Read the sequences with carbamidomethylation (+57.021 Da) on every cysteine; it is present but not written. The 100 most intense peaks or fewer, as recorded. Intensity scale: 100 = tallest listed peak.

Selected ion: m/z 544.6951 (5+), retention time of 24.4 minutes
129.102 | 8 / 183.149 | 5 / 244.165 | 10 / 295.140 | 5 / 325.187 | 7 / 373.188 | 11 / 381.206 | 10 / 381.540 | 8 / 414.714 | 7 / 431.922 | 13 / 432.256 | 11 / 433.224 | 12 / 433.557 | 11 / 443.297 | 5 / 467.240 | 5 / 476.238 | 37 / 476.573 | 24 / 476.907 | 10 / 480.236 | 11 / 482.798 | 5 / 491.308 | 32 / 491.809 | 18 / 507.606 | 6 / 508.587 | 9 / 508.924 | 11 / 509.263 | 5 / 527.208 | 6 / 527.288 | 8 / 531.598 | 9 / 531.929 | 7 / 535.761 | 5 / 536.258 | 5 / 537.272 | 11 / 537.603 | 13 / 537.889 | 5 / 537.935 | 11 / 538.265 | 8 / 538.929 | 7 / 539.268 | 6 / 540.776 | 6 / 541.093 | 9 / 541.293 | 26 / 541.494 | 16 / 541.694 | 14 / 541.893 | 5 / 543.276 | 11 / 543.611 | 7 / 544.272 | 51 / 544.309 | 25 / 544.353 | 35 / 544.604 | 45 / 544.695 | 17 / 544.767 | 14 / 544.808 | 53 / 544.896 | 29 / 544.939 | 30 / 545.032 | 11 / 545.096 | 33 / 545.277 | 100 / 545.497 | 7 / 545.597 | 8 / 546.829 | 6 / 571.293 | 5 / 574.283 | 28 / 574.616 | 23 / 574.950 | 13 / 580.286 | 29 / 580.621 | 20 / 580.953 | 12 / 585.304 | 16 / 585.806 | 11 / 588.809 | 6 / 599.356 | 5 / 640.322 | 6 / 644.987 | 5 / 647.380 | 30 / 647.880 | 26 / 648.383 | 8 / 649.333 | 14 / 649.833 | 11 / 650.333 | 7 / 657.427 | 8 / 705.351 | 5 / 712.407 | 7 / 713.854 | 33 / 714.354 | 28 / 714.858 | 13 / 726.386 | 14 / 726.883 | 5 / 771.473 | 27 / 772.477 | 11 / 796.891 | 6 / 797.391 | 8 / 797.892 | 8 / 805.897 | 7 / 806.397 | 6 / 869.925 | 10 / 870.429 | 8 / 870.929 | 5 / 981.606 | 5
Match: RPGAMATHHPLQEPSQPLNLTAKPK
Match confidence: secure, 99%
Modified residues: none; Chemical formula: C119H195N37O34S; Monoisotopic mass: 2718.4388 Da; Precursor error: +0.1 ppm; Cleavages seen: 11 of 24; Precursor neutral mass: 2718.439 Da; Order not fixed by the main ion series: R1-H9, P10-L11, P17-L18, L20-T21, A22-K23, P24-K25
Peak annotations: y2+ (244.165); y4+ (443.297); y6+ (657.427); y7+ (771.473); y9+ (981.606); y9++ (491.308); y12++ (647.380); y12+++ (431.922); b9++ (480.236); b11++ (585.304); b12++ (649.333); b12+++ (433.224); b13++ (713.854); b13+++ (476.238); b14+++ (508.587); b15++ (805.897); b15+++ (537.603); b16++ (869.925); b16+++ (580.286); y1-H2O+ (129.102); y9-NH3++ (482.798); y10-NH3++ (546.829); b12-H2O++ (640.322); b15-H2O++ (796.891); b15-NH3++ (797.391); precursor-H2O^5 (541.093); precursor-NH3^5 (541.293); precursor^5 (544.695); int PLN (325.187); y12+++ isotope (432.256); b12+++ isotope (433.557); b13+++ isotope (476.573); b13+++ 2nd isotope (476.907); y9++ isotope (491.809); b14+++ isotope (508.924); b14+++ 2nd isotope (509.263); b15+++ isotope (537.935); b15+++ 2nd isotope (538.265); precursor-NH3^5 isotope (541.494); precursor-NH3^5 2nd isotope (541.694); precursor-NH3^5 3rd isotope (541.893); precursor^5 isotope (544.896); precursor^5 2nd isotope (545.096); b16+++ isotope (580.621); b16+++ 2nd isotope (580.953); b11++ isotope (585.806); y12++ isotope (647.880); y12++ 2nd isotope (648.383); b12++ isotope (649.833); b12++ 2nd isotope (650.333); b13++ isotope (714.354); b13++ 2nd isotope (714.858); y7+ isotope (772.477); b15-NH3++ isotope (797.892); b15++ isotope (806.397); b16++ isotope (870.429); b16++ 2nd isotope (870.929)

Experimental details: Conditions of this sample: run type: standard. Peptide fragmentation: HCD. These are synthetic peptides, not a digest.